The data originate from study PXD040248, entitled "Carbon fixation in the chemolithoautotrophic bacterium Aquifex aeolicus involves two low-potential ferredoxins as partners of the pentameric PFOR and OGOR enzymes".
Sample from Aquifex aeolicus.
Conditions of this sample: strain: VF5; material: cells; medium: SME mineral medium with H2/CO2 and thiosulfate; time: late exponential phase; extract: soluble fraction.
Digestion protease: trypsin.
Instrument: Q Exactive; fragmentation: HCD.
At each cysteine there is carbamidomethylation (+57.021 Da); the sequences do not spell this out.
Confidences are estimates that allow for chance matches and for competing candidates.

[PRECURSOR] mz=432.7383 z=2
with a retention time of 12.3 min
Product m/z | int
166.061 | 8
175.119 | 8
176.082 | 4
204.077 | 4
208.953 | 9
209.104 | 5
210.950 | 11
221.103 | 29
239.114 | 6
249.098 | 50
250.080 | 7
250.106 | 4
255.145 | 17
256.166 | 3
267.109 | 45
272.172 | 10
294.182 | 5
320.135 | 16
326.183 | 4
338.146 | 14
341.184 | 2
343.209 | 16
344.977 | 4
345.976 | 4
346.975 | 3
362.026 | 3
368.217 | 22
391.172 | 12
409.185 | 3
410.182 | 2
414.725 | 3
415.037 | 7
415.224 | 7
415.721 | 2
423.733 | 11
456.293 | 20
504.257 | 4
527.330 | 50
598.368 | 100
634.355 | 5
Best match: EHAALAPR
Conf.: 99%
Modified residues: none; Mass error: +0.8 ppm; Share of listed intensity explained: 77%; Backbone bonds with an ion: 7 of 7; Measured neutral mass: 863.462 Da
Fragment annotation:
175.119 → y1
209.104 → int HA
239.114 → a2
249.098 → b2-H2O
255.145 → y2-NH3
256.166 → int AAL
267.109 → b2
272.172 → y2
320.135 → b3-H2O
326.183 → y3-NH3
338.146 → b3
343.209 → y3
368.217 → y7++
391.172 → b4-H2O
409.185 → b4
423.733 → parent-H2O++
456.293 → y4
504.257 → b5-H2O
527.330 → y5
598.368 → y6